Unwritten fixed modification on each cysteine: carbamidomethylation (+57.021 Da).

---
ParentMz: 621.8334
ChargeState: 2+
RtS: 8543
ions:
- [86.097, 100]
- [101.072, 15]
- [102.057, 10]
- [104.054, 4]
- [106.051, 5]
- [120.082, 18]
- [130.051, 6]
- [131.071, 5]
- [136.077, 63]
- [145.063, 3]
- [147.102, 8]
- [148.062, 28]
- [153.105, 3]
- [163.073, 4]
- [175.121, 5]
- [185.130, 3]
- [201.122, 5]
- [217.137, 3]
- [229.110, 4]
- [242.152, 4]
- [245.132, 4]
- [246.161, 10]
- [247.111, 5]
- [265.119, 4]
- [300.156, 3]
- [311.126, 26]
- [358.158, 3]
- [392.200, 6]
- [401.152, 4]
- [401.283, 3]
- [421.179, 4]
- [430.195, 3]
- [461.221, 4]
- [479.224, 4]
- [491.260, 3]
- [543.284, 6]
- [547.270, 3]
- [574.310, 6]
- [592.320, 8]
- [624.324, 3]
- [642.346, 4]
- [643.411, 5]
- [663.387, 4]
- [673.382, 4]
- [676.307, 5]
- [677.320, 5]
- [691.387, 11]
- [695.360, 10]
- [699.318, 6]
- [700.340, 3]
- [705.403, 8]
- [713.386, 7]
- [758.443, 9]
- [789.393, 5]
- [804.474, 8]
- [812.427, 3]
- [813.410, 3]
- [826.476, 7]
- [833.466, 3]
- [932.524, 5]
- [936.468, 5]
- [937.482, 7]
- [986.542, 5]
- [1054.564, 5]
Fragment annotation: 148.062 (y1), 311.126 (y2), 491.260 (b4), 691.387 (b6), 804.474 (b7), 932.524 (b8), 130.051 (y1-H2O), 421.179 (y3-H2O), 673.382 (b6-H2O), 217.137 (internal-PF-CO), 242.152 (internal-LQ), 245.132 (internal-PF), 392.200 (internal-PFF), 592.320 (internal-PFFSL), 705.403 (internal-PFFSLL), 86.097 (imm L/I), 101.072 (imm Q), 102.057 (imm E), 120.082 (imm F), 136.077 (imm Y)
Hits:
- VPFFSLLQYE, probability 0.98
PTMs: none; Error: +15.3 ppm; Intensity explained: 61%; Bond coverage: 5 of 9; Protein: Adenine phosphoribosyltransferase (APRT, P07741); Cleavage: one end was not made by the enzyme

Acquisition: Species of origin: Homo sapiens. Experimental condition: strain: HK-2; material: cells; treatment: sodium oxalate. Cleaved with trypsin. Instrument and fragmentation method: Q Exactive, HCD.